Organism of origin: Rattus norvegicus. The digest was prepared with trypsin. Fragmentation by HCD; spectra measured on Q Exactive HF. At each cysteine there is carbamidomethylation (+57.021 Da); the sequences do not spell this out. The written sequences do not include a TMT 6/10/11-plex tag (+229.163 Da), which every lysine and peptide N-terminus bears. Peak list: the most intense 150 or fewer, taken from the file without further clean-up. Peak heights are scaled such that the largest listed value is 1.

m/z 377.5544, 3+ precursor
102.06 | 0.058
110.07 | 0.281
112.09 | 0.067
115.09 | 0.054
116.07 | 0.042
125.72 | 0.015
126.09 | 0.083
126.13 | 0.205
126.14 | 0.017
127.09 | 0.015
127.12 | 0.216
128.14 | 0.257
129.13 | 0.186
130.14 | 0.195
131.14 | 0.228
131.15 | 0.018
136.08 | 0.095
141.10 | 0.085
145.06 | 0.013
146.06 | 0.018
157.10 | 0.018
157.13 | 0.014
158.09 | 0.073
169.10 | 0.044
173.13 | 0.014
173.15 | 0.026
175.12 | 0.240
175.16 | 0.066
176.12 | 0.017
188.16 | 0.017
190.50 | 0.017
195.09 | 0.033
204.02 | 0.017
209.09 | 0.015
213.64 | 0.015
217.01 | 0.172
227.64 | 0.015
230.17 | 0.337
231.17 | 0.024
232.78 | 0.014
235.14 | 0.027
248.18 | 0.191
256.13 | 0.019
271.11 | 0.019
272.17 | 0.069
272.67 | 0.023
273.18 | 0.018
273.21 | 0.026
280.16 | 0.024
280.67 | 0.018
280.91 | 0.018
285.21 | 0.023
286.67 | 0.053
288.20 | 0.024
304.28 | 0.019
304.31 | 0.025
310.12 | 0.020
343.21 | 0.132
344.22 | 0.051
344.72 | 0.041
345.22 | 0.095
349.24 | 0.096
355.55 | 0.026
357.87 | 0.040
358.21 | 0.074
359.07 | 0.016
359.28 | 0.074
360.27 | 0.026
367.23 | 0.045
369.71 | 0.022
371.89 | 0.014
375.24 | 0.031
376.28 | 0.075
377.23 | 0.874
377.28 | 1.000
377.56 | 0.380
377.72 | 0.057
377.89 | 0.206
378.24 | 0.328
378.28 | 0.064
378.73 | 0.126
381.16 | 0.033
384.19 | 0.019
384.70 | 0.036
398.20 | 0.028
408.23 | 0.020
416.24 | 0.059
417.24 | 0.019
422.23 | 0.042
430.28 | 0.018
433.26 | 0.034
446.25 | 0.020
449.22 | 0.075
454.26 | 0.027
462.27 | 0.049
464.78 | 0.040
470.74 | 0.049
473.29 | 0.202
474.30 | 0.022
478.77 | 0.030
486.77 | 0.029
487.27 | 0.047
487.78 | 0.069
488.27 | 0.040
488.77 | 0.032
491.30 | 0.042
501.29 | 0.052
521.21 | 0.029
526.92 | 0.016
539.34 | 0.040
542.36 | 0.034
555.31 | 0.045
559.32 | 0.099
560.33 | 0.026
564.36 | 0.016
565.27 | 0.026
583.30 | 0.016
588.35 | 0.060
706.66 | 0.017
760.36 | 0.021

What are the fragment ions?
* 175.12 = y1
* 288.20 = y2
* 375.24 = y3
* 462.27 = y4
* 559.32 = y5
* 280.16 = y5++
* 358.21 = y6++
* 416.24 = b2
* 286.67 = b3++
* 422.23 = b6++
* 478.77 = b7++
* 158.09 = y1-NH3
* 555.31 = b3-NH3
* 273.21 = a1
* 377.56 = p+++
* 112.09 = imm(R-NH3)
* 230.17 = intact tag
* 126.13 = reporter
* 127.12 = reporter
* 128.14 = reporter
* 129.13 = reporter
* 130.14 = reporter
* 131.14 = reporter
* 131.15 = reporter
* 176.12 = y1 isotope
* 231.17 = intact tag isotope
* 280.67 = y5++ isotope
* 377.89 = p+++ isotope
* 417.24 = b2 isotope
* 560.33 = y5 isotope

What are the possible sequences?
ADRPSSLR, high, 99%